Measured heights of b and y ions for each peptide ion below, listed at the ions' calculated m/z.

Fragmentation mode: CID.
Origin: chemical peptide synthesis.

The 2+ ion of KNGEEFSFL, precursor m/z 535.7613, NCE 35
215.108 <0.005> b4(2+)
243.145 <0.051> b2
279.170 <0.334> y2
300.167 <0.008> b3
353.164 <0.008> b6(2+)
366.202 <0.126> y3
396.680 <0.025> b7(2+)
429.209 <0.109> b4
470.214 <0.635> b8(2+)
513.271 <0.449> y4
558.252 <0.178> b5
642.313 <0.089> y5
705.320 <0.356> b6
771.356 <0.010> y6
792.352 <0.631> b7
828.377 <0.041> y7
939.421 <1.000> b8
942.420 <0.034> y8

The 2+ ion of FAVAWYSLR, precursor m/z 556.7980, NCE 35
175.119 <0.028> y1
219.113 <0.392> b2
269.653 <0.010> y4(2+)
288.203 <0.092> y2
318.181 <0.362> b3
362.692 <0.045> y5(2+)
375.235 <0.245> y3
389.218 <0.294> b4
398.211 <0.010> y6(2+)
447.745 <0.241> y7(2+)
483.264 <0.016> y8(2+)
538.298 <0.772> y4
575.298 <0.257> b5
724.378 <0.925> y5
738.361 <0.161> b6
795.415 <1.000> y6
825.393 <0.055> b7
894.483 <0.715> y7
938.477 <0.046> b8
965.520 <0.044> y8

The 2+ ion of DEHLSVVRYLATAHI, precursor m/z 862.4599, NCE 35
245.077 <0.002> b2
269.161 <0.133> y2
340.198 <0.071> y3
382.136 <0.105> b3
441.246 <0.089> y4
495.220 <0.075> b4
512.283 <0.118> y5
522.303 <0.004> y9(2+)
550.280 <0.040> b9(2+)
582.252 <0.049> b5
606.822 <0.055> b10(2+)
615.354 <0.015> y11(2+)
625.367 <0.032> y6
642.341 <0.124> b11(2+)
671.896 <0.045> y12(2+)
681.320 <0.045> b6
692.865 <0.125> b12(2+)
728.383 <0.097> b13(2+)
740.425 <0.374> y13(2+)
780.389 <0.102> b7
788.430 <0.182> y7
796.913 <1.000> b14(2+)
804.946 <0.562> y14(2+)
936.490 <0.083> b8
944.531 <0.136> y8
1043.600 <0.165> y9
1099.553 <0.103> b9
1142.668 <0.081> y10
1212.637 <0.330> b10
1229.700 <0.252> y11
1283.674 <0.263> b11
1342.784 <0.076> y12
1384.722 <0.181> b12
1455.759 <0.774> b13
1479.843 <0.004> y13
1592.818 <0.003> b14

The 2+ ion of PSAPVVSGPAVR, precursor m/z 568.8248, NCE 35
175.119 <0.014> y1
185.092 <0.036> b2
256.129 <0.193> b3
274.187 <0.006> y2
343.203 <0.004> y7(2+)
345.224 <0.002> y3
353.182 <0.022> b4
392.737 <0.007> y8(2+)
452.250 <0.081> b5
476.782 <0.416> y10(2+)
499.299 <0.299> y5
520.298 <0.004> y11(2+)
551.319 <0.168> b6
586.331 <0.552> y6
638.351 <0.099> b7
685.399 <0.374> y7
695.372 <0.026> b8
784.468 <0.100> y8
792.425 <0.001> b9
863.462 <0.011> b10
881.520 <1.000> y9
952.557 <0.157> y10
962.531 <0.033> b11
1039.589 <0.078> y11

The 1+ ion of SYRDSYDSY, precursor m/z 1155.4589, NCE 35
384.140 <0.001> y3
407.204 <0.016> b3
522.231 <0.064> b4
547.203 <0.002> y4
609.263 <0.012> b5
634.235 <0.001> y5
749.262 <0.001> y6
772.326 <0.019> b6
887.353 <1.000> b7
905.364 <0.029> y7
974.385 <0.041> b8
1068.427 <0.006> y8

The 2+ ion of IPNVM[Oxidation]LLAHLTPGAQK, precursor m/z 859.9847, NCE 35
275.171 <0.034> y2
325.187 <0.040> b3
346.208 <0.048> y3
403.230 <0.061> y4
424.255 <0.056> b4
426.240 <0.027> y8(2+)
500.283 <1.000> y5
503.281 <0.056> b9(2+)
518.301 <0.039> y10(2+)
571.291 <0.118> b5
601.330 <0.386> y6
610.347 <0.037> b11(2+)
648.361 <0.058> y12(2+)
658.873 <0.040> b12(2+)
684.375 <0.147> b6
687.384 <0.054> b13(2+)
714.414 <0.245> y7
722.903 <0.177> b14(2+)
754.916 <0.360> y14(2+)
786.932 <0.224> b15(2+)
797.459 <0.165> b7
803.443 <0.638> y15(2+)
851.473 <0.637> y8
868.496 <0.044> b8
922.510 <0.350> y9
1005.555 <0.203> b9
1035.595 <0.193> y10
1118.639 <0.346> b10
1148.679 <0.179> y11
1219.687 <0.988> b11
1295.714 <0.146> y12
1316.740 <0.062> b12
1373.761 <0.019> b13
1394.782 <0.055> y13
1444.798 <0.148> b14
1508.825 <0.051> y14
1572.857 <0.088> b15
1605.878 <0.008> y15

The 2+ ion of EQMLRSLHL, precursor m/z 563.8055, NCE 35
235.142 <0.002> y4(2+)
258.108 <0.048> b2
269.161 <0.099> y2
313.193 <0.003> y5(2+)
373.187 <0.003> b6(2+)
382.245 <0.013> y3
389.149 <0.014> b3
429.729 <0.005> b7(2+)
435.255 <0.017> y7(2+)
469.277 <0.047> y4
498.258 <1.000> b8(2+)
502.233 <0.015> b4
625.378 <0.041> y5
658.334 <0.024> b5
738.462 <0.056> y6
745.366 <0.017> b6
858.450 <0.188> b7
869.503 <0.096> y7
995.509 <0.011> b8
997.561 <0.003> y8

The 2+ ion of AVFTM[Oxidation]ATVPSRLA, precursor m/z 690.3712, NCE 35
203.139 <0.002> y2
318.181 <0.004> b3
359.240 <0.013> y3
372.224 <0.001> y7(2+)
419.229 <0.006> b4
446.272 <0.009> y4
481.260 <0.002> y9(2+)
531.784 <0.015> y10(2+)
543.325 <1.000> y5
566.264 <0.018> b5
589.305 <0.099> b11(2+)
605.318 <0.060> y11(2+)
637.301 <0.079> b6
642.393 <0.078> y6
645.847 <0.177> b12(2+)
654.853 <0.009> y12(2+)
738.349 <0.055> b7
743.441 <0.054> y7
814.478 <0.045> y8
837.417 <0.334> b8
934.470 <0.005> b9
961.514 <0.016> y9
1021.502 <0.008> b10
1062.561 <0.015> y10
1177.603 <0.017> b11
1209.630 <0.008> y11

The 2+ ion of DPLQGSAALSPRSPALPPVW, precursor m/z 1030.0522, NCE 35
304.166 <0.004> y2
326.171 <0.004> b3
401.218 <0.027> y3
454.230 <0.016> b4
498.271 <0.862> y4
511.251 <0.010> b5
560.319 <0.001> y10(2+)
597.317 <0.005> b12(2+)
598.283 <0.017> b6
603.835 <0.001> y11(2+)
611.355 <0.027> y5
640.833 <0.002> b13(2+)
660.377 <0.001> y12(2+)
669.320 <0.036> b7
682.392 <0.003> y6
689.360 <0.002> b14(2+)
724.878 <0.011> b15(2+)
731.414 <0.002> y14(2+)
740.357 <0.098> b8
779.445 <0.040> y7
781.420 <0.039> b16(2+)
829.947 <0.024> b17(2+)
853.441 <0.300> b9
866.477 <0.016> y8
867.470 <0.015> y17(2+)
940.473 <0.329> b10
972.539 <0.021> y19(2+)
1022.578 <0.003> y9
1037.526 <0.002> b11
1119.631 <0.543> y10
1193.627 <0.029> b12
1206.663 <0.442> y11
1280.659 <0.059> b13
1319.747 <0.106> y12
1377.712 <0.001> b14
1390.784 <0.077> y13
1448.749 <0.051> b15
1461.821 <0.023> y14
1548.853 <0.011> y15
1561.833 <1.000> b16
1605.875 <0.030> y16
1658.886 <0.007> b17
1733.933 <0.003> y17
1847.017 <0.001> y18
1855.007 <0.001> b19
1944.070 <0.001> y19

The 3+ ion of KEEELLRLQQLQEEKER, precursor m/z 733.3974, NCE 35
258.145 <0.006> b2
281.153 <0.002> y4(2+)
304.162 <0.014> y2
315.161 <0.003> b5(2+)
387.187 <0.014> b3
409.704 <0.007> y6(2+)
432.257 <0.054> y3
449.753 <0.013> b7(2+)
466.246 <0.012> y7(2+)
506.295 <0.016> b8(2+)
516.230 <0.010> b4
530.275 <0.018> y8(2+)
561.299 <0.098> y4
570.325 <0.043> b9(2+)
594.304 <0.013> y9(2+)
629.314 <0.012> b5
634.354 <0.046> b10(2+)
650.846 <0.029> y10(2+)
690.342 <0.212> y5
690.896 <0.212> b11(2+)
728.897 <0.003> y11(2+)
742.398 <0.013> b6
754.925 <0.017> b12(2+)
785.439 <0.163> y12(2+)
818.400 <0.083> y6
819.446 <0.062> b13(2+)
841.981 <0.212> y13(2+)
883.968 <0.041> b14(2+)
898.499 <0.029> b7
906.502 <0.258> y14(2+)
931.484 <0.067> y7
948.015 <0.023> b15(2+)
971.024 <0.717> y15(2+)
1011.583 <0.028> b8
1012.537 <0.086> b16(2+)
1035.545 <1.000> y16(2+)
1059.543 <0.039> y8
1139.642 <0.018> b9
1187.601 <0.008> y9
1267.700 <0.009> b10
1300.686 <0.015> y10
1380.785 <0.012> b11
1508.843 <0.005> b12
1637.886 <0.003> b13
1766.928 <0.003> b14

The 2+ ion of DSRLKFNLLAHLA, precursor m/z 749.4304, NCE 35
319.205 <0.008> y6(2+)
340.198 <0.070> y3
359.167 <0.017> b3
374.211 <0.003> b6(2+)
376.227 <0.012> y7(2+)
411.235 <0.038> y4
431.233 <0.002> b7(2+)
472.251 <0.016> b4
487.775 <0.005> b8(2+)
524.319 <0.025> y5
544.317 <0.006> b9(2+)
570.350 <0.008> y10(2+)
600.346 <0.045> b5
637.403 <0.019> y6
648.365 <0.813> b11(2+)
648.401 <0.813> y11(2+)
691.917 <0.705> y12(2+)
704.907 <1.000> b12(2+)
751.446 <0.001> y7
861.458 <0.028> b7
898.515 <0.036> y8
974.542 <0.051> b8
1026.609 <0.012> y9
1087.626 <0.141> b9
1139.693 <0.018> y10
1158.663 <0.189> b10
1295.722 <0.010> b11
1295.795 <0.010> y11